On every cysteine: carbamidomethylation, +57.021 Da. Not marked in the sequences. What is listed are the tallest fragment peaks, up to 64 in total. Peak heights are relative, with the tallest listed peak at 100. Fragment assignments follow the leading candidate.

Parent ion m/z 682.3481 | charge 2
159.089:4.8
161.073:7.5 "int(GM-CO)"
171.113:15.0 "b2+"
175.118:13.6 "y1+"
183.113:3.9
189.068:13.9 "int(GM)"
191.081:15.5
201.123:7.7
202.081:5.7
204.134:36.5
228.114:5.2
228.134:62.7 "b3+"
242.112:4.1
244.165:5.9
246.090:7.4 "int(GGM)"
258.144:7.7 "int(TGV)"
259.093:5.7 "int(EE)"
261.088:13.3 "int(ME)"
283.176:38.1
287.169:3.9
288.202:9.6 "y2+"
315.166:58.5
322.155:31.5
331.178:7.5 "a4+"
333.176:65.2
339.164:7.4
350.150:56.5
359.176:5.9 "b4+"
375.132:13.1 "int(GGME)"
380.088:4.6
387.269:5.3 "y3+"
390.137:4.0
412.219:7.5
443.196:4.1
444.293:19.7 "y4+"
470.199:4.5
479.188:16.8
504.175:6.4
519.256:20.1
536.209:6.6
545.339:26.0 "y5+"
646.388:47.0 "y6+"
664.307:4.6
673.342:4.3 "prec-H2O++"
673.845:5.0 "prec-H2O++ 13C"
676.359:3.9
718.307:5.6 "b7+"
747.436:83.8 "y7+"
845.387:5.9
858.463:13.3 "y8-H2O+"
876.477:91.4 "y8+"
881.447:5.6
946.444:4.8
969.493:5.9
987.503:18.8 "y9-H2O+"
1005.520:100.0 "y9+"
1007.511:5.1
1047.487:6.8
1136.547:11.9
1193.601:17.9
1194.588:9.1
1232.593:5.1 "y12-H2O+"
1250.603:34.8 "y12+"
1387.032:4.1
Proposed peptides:
- LGGMEETTTGVIR (0.99)
Formula: C56H98N16O21S
Calculated mass: 1362.6813 Da
Backbone bonds with an ion: 12 of 12
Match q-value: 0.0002
Source protein: Adenosylhomocysteinase (ahcY, O67240)
Position in protein: 145-157
Observed mass: 1362.682 Da
Termini: one end was not made by the enzyme
Stretches of unproven order: none

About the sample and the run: Derived from Aquifex aeolicus. The sample: strain: VF5; material: cells; medium: SME mineral medium with thiosulfate under H2/CO2; time: late exponential phase; extract: total protein extract (5% SDS), S-Trap digestion. Proteolysis: trypsin. Instrument: Q Exactive; fragmentation: HCD.